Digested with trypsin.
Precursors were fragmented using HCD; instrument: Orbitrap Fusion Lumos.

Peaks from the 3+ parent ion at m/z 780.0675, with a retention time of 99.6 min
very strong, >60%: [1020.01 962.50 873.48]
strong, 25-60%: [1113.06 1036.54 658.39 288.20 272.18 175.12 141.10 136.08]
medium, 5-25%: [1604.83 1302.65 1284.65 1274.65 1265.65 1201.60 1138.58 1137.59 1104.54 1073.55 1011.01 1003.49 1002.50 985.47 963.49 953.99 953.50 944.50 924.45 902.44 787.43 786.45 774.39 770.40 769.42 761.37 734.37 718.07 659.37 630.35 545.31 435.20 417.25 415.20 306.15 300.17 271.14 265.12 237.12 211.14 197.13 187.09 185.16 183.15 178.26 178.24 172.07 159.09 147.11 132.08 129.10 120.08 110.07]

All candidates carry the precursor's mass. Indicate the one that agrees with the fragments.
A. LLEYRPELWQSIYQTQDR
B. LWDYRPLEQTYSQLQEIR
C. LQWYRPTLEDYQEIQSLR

Result: B, LWDYRPLEQTYSQLQEIR. How many b and y ions match? 2 for A, 21 for B and 6 for C.

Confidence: 0.99
What each peak is:
1020.01: y16 2+
962.50: y15 2+
873.48: y7
136.08: Y immonium
658.39: y5
1036.54: y8
272.18: a2
288.20: y2
175.12: y1
1113.06: y17 2+
545.31: y4
1073.55: b8
786.45: y6
1137.59: y9
159.09: W immonium
300.17: b2
734.37: b5
1201.60: b9
237.12: int. TY-CO
1011.01: y16-H2O 2+
1284.65: b10-H2O
953.99: y15-NH3 2+
417.25: y3
774.39: precursor-NH3 3+
415.20: b3
183.15: int. PL-CO
1302.65: b10
1265.65: y10
953.50: y15-H2O 2+
769.42: y6-NH3
1604.83: y13
944.50: b7
265.12: int. TY
1104.54: y17-NH3 2+
211.14: int. PL
435.20: int. DYR